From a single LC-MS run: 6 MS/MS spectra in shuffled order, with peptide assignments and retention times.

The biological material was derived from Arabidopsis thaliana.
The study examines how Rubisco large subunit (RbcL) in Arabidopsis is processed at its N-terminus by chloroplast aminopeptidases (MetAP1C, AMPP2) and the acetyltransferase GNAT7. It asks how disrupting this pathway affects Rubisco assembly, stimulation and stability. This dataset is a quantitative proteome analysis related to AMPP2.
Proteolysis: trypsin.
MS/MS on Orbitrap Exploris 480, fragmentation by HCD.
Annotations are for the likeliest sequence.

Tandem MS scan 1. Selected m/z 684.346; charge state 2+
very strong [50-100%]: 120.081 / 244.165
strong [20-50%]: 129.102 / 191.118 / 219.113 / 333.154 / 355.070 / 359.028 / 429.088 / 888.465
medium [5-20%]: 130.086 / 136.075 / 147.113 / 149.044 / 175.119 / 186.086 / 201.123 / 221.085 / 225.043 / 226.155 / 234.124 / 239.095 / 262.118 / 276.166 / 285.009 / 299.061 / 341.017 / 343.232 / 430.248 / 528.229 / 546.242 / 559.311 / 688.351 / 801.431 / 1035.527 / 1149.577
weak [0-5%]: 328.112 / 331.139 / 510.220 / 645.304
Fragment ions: [(147.11, "y1 +K"), (244.17, "y2 +P"), (343.23, "y3 +V"), (559.31, "y5 +SE"), (688.35, "y6 +E"), (801.43, "y7 +I"), (888.47, "y8 +S"), (1035.53, "y9 +F"), (1149.58, "y10 +N"), (219.11, "b2 +FA"), (333.15, "b3 +N"), (129.10, "y1-H2O"), (130.09, "y1-NH3"), (226.16, "y2-H2O"), (191.12, "a2"), (186.09, "AN internal"), (201.12, "SI internal"), (234.12, "NF-CO internal"), (262.12, "NF internal"), (120.08, "immonium F")]
Assignment: FANFSIESEVPK
How sure: 0.99
Eluted at 44.9 min

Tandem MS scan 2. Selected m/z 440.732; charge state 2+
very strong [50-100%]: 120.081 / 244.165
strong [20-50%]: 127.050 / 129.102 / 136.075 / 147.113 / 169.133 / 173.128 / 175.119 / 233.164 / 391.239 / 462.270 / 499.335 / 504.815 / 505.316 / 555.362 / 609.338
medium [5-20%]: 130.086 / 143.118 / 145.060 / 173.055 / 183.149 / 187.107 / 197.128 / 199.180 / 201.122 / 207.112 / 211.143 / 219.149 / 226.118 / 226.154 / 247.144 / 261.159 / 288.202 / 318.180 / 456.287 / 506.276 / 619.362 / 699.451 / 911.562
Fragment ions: [(147.11, "y1 +K"), (244.17, "y2 +P"), (462.27, "y4 +AF"), (609.34, "y5 +F"), (173.06, "b2 +GD"), (129.10, "y1-H2O"), (130.09, "y1-NH3"), (226.15, "y2-H2O"), (145.06, "a2"), (318.18, "VFA internal"), (120.08, "immonium F")]
Assignment: GDVFAFPK
How sure: 0.99
Eluted at 42.1 min

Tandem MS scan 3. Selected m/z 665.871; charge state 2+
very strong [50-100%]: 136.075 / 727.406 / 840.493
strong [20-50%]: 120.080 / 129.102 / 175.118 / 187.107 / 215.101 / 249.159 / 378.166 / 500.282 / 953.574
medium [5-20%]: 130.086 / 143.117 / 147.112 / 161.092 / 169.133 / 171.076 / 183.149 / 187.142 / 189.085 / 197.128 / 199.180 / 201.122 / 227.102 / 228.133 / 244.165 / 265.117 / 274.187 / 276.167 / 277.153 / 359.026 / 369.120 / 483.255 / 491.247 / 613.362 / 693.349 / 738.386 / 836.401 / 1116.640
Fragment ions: [(175.12, "y1 +R"), (274.19, "y2 +V"), (500.28, "y4 +PE"), (613.36, "y5 +L"), (727.41, "y6 +N"), (840.49, "y7 +L"), (953.57, "y8 +L"), (1116.64, "y9 +Y"), (215.10, "b2 +DV"), (378.17, "b3 +Y"), (491.25, "b4 +L"), (483.26, "y4-NH3"), (187.11, "a2"), (227.10, "PE internal"), (228.13, "LN internal"), (249.16, "YL-CO internal"), (277.15, "YL internal"), (136.08, "immonium Y")]
Assignment: DVYLLNLPEVR
How sure: 0.99
Eluted at 52.2 min

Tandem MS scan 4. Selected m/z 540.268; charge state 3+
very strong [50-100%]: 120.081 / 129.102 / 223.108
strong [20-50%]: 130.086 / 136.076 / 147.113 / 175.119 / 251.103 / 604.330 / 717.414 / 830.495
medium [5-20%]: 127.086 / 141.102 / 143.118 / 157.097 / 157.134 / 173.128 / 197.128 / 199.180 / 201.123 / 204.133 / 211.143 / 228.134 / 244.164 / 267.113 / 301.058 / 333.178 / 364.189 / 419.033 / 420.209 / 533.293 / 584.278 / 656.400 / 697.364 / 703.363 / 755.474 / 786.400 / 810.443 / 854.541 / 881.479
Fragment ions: [(147.11, "y1 +K"), (204.13, "y2 +G"), (584.28, "y5 +NEH"), (697.36, "y6 +L"), (810.44, "y7 +L"), (881.48, "y8 +A"), (157.10, "b2 +GV"), (130.09, "y1-NH3"), (129.10, "a2"), (120.08, "immonium F")]
Assignment: GVM(+15.99)FGTEALLNEHGK
How sure: 0.98
Probable co-eluting peptide: SYLIAISGEK, 2+, precursor 540.80. Ions: b2 251.10, y3 333.18, b3 364.19, y4 420.21, y5 533.29, y6 604.33, y7 717.41, y8 830.50
Eluted at 40.4 min

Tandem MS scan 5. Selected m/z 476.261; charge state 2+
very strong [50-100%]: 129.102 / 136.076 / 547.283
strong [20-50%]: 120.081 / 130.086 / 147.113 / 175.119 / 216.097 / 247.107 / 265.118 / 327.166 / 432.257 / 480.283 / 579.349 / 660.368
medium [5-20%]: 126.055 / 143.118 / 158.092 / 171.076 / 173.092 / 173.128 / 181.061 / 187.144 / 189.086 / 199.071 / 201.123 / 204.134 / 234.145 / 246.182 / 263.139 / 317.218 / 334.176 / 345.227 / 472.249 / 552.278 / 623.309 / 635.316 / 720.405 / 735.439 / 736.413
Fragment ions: [(147.11, "y1 +K"), (246.18, "y2 +V"), (317.22, "y3 +A"), (480.28, "y4 +Y"), (579.35, "y5 +V"), (735.44, "y7 +GV"), (129.10, "y1-H2O"), (130.09, "y1-NH3"), (199.07, "b2-H2O"), (189.09, "a2"), (334.18, "VYA internal"), (136.08, "immonium Y")]
Assignment: ESGVVYAVK
How sure: 0.99
Eluted at 23.7 min

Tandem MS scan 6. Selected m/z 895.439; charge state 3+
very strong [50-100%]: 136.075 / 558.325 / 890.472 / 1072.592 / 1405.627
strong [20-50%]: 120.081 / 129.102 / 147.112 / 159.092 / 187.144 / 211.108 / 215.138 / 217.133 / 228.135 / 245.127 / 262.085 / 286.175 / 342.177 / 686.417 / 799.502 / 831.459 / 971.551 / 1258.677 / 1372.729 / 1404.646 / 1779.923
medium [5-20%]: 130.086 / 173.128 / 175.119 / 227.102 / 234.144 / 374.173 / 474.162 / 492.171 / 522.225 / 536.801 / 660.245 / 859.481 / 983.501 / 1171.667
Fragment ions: [(147.11, "y1 +K"), (234.14, "y2 +S"), (558.33, "y5 +PLN"), (686.42, "y6 +K"), (799.50, "y7 +I"), (971.55, "y9 +GD"), (1072.59, "y10 +T"), (536.80, "y10(2+)"), (1171.67, "y11 +V"), (1258.68, "y12 +S"), (1372.73, "y13 +N"), (1779.92, "y16 +PFY"), (890.47, "y16(2+)"), (983.50, "y17(2+) +W"), (228.14, "b2 +VQ"), (342.18, "b3 +N"), (129.10, "y1-H2O"), (130.09, "y1-NH3"), (211.11, "b2-NH3"), (217.13, "PF-CO internal"), (245.13, "PF internal"), (262.09, "NM(+15.99) internal"), (492.17, "NM(+15.99)ET internal"), (120.08, "immonium F"), (136.08, "immonium Y"), (159.09, "immonium W")]
Assignment: VQNM(+15.99)ETWPFYNSVTGDIKPLNSK
How sure: 0.99
Eluted at 49.4 min